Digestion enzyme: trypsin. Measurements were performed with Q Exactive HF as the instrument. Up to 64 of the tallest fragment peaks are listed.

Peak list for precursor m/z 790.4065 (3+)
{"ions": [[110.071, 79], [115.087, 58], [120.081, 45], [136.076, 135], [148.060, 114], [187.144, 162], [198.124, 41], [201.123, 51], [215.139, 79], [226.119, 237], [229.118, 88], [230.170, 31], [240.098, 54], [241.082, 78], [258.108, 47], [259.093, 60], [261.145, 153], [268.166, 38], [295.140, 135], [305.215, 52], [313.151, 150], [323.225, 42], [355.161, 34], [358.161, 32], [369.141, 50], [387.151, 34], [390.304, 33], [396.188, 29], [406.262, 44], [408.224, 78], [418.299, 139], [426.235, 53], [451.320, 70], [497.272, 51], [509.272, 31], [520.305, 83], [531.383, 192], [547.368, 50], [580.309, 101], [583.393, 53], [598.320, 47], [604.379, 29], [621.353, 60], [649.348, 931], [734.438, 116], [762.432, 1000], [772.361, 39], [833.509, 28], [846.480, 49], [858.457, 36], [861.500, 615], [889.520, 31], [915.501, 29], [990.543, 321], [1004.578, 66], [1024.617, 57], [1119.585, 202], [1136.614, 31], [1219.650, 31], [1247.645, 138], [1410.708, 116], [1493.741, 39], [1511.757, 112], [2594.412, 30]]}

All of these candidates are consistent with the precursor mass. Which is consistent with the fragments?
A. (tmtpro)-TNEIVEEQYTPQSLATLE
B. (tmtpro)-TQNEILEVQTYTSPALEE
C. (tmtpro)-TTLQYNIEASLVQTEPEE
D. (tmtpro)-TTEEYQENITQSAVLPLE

Candidate A. Looking at matched b and y ions, we get 13 for A, 2 for B, 2 for C and 3 for D.

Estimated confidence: high
Interpreted peaks: y1 = 148.060; y2 = 261.145; y8 = 858.457; b1 = 406.262; b2 = 520.305; b3 = 649.348; b4 = 762.432; b5 = 861.500; b6 = 990.543; b7 = 1119.585; b8 = 1247.645; b9 = 1410.708; b10 = 1511.757; b10-H2O = 1493.741; a3 = 621.353; a4 = 734.438; a5 = 833.509; a8 = 1219.650; int. TL-CO = 187.144; int. PQ-CO = 198.124; int. SL = 201.123; int. TL = 215.139; int. PQ = 226.119; int. VE = 229.118; int. EQ-H2O = 240.098; int. EE-H2O = 241.082; int. EQ = 258.108; int. EE = 259.093; int. PQS-H2O = 295.140; int. PQS = 313.151; int. VEE = 358.161; int. EEQ-H2O = 369.141; int. EEQ = 387.151; int. PQSL = 426.235; int. PQSLA = 497.272; int. PQSLAT = 598.320; imm(Y) = 136.076; whole tag = 305.215